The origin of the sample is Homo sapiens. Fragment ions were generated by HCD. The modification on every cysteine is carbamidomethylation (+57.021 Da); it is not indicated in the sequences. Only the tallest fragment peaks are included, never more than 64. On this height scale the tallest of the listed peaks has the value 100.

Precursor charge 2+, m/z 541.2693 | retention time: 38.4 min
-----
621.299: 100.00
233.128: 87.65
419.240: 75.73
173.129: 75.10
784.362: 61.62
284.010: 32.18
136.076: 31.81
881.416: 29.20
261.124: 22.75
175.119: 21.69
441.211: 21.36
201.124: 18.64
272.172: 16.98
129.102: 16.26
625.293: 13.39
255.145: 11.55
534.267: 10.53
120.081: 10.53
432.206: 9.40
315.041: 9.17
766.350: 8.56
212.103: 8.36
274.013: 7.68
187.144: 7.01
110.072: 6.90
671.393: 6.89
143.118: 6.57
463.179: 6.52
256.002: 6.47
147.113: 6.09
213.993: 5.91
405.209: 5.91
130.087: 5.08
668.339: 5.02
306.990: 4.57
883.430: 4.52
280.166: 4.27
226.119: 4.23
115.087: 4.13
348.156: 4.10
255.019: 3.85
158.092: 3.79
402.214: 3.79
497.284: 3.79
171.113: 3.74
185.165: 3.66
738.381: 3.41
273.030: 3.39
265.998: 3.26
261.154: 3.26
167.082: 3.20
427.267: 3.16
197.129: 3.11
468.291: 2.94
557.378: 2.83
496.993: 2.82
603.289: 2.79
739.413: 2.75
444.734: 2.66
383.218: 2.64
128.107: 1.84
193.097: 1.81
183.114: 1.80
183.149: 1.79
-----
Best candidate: SLPYSDFPR
Certainty: firm
Molecular formula: C50H72N12O15 | Calculated monoisotopic mass: 1080.5240 Da | Error: +0.0 ppm | Intensity explained: 74% | Protein match: Large ribosomal subunit protein uL4m (MRPL4, Q9BYD3) | Species: Homo sapiens | Residues the ladder does not order: S1-L2
Matched peaks: 120.081 Imm-F, 136.076 Imm-Y, 158.092 y1-NH3, 173.129 a2, 175.119 y1, 183.114 b2-H2O, 201.124 b2, 233.128 int PY-CO, 255.145 y2-NH3, 261.124 int PY, 272.172 y2, 280.166 b3-H2O, 348.156 int PYS, 402.214 y3-NH3, 419.240 y3, 432.206 y7-H2O^2, 441.211 y7^2, 463.179 int PYSD, 534.267 y4, 603.289 y5-H2O, 621.299 y5, 766.350 y6-H2O, 784.362 y6, 881.416 y7